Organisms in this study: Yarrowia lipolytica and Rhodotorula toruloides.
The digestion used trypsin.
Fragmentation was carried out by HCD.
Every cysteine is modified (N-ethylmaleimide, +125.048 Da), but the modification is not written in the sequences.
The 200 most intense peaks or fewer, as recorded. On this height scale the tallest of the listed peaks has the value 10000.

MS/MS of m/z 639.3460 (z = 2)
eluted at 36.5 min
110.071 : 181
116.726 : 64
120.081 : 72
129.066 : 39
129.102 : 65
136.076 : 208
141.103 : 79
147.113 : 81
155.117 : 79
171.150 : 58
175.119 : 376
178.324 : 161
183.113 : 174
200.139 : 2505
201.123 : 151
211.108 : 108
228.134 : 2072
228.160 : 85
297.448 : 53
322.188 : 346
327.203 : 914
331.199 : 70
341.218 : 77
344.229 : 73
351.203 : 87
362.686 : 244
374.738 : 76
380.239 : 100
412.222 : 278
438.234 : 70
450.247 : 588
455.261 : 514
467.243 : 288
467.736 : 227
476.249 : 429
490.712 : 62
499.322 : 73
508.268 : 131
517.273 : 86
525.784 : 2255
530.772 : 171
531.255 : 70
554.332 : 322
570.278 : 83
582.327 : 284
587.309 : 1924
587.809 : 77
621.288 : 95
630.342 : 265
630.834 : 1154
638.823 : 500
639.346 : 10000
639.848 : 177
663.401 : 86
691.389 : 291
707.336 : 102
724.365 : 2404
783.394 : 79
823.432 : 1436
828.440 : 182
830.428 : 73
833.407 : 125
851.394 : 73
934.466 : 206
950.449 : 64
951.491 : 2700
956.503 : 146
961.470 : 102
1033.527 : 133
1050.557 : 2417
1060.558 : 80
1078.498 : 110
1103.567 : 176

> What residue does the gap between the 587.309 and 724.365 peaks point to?
The gap amounts to 137.056; the matching residue is histidine (H) at residue mass 137.059.

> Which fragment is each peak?
175.119: y1
322.188: y2
450.247: y3
587.309: y4
724.365: y5
362.686: y5++
823.432: y6
412.222: y6++
951.491: y7
476.249: y7++
1050.557: y8
525.784: y8++
582.327: y9++
228.134: b2
327.203: b3
455.261: b4
554.332: b5
691.389: b6
828.440: b7
956.503: b8
1103.567: b9
570.278: y4-NH3
707.336: y5-NH3
934.466: y7-NH3
467.736: y7-NH3++
1033.527: y8-NH3
517.273: y8-NH3++
211.108: b2-NH3
438.234: b4-NH3
200.139: a2
630.342: precursor-H2O++
630.834: precursor-NH3++
639.346: precursor++
341.218: int(IVQ)
110.071: immonium H
120.081: immonium F
639.848: precursor++ isotope

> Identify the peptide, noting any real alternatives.
1. NIVQVHHQFR (confidence 0.99)

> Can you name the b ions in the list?
b2, b3, b4, b5, b6, b7, b8 and b9.

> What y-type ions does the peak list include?
y1, y2, y3, y4, y5, y6, y7, y8 and y9.